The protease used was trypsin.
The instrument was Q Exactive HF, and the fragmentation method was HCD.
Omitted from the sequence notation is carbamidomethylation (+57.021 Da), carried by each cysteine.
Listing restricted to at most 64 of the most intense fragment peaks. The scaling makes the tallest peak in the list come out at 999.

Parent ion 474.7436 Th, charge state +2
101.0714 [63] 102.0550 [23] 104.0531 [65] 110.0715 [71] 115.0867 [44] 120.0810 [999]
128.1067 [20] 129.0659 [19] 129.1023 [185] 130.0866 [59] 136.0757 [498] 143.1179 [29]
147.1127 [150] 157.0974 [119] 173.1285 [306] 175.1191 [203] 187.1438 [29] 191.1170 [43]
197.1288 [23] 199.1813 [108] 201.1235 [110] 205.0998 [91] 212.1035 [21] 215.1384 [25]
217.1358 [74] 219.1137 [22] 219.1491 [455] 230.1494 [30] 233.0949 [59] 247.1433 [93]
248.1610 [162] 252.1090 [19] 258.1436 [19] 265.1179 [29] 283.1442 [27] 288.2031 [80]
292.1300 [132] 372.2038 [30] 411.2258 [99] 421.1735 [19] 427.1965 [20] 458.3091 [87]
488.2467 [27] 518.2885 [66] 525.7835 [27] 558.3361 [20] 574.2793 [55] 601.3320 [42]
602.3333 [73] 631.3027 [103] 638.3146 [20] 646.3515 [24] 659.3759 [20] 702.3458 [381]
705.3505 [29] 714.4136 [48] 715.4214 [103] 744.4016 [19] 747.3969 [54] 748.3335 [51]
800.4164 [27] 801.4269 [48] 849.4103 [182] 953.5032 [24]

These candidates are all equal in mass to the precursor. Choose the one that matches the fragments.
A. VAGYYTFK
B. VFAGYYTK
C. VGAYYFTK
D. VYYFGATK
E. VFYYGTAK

B (VFAGYYTK).

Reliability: very strong, 99%
Peak assignments:
internal AG-CO: 101.0714
immonium F: 120.0810
internal AG: 129.0659
y1-H2O: 129.1023
y1-NH3: 130.0866
immonium Y: 136.0757
y1: 147.1127
internal FA-CO: 191.1170
internal FA: 219.1137
a2: 219.1491
y2-H2O: 230.1494
b2: 247.1433
y2: 248.1610
internal YT: 265.1179
internal AGY: 292.1300
y3: 411.2258
y4: 574.2793
y5: 631.3027
y6: 702.3458
y7: 849.4103